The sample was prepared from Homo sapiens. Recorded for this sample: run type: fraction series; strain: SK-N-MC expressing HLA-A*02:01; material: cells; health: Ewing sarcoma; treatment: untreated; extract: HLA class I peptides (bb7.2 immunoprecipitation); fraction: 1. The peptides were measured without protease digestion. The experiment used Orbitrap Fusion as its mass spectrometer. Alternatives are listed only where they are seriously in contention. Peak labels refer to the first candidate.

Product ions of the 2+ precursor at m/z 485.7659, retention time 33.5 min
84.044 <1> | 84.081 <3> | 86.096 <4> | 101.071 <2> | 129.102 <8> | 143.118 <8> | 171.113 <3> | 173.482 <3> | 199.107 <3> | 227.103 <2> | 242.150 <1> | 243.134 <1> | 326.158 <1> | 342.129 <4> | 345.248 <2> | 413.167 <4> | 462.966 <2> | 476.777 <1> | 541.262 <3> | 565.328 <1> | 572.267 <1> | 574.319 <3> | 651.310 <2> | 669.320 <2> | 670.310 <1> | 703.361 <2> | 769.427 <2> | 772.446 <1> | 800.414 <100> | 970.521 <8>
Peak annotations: 84.044 -> immonium E-18; 84.081 -> immonium K-17; 86.096 -> immonium L/I; 101.071 -> immonium Q; 143.118 -> a2; 171.113 -> b2; 199.107 -> internal-PE-28; 227.103 -> internal-PE; 242.150 -> y2-18; 243.134 -> y2-17; 342.129 -> internal-PED; 413.167 -> internal-PEDA; 541.262 -> internal-PEDAK; 574.319 -> y5; 669.320 -> internal-PEDAKQ; 703.361 -> y6; 800.414 -> y7; 970.521 -> precursor
Best match: AVPEDAKQL
Confidence: 90%
Next best: -
Mods: none; Bonds covered: 3 of 8; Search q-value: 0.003; Protein: Breast cancer anti-estrogen resistance protein 1 (BCAR1, P56945); Taxon: Homo sapiens; Stretches of unproven order: A1-V2, D5-L9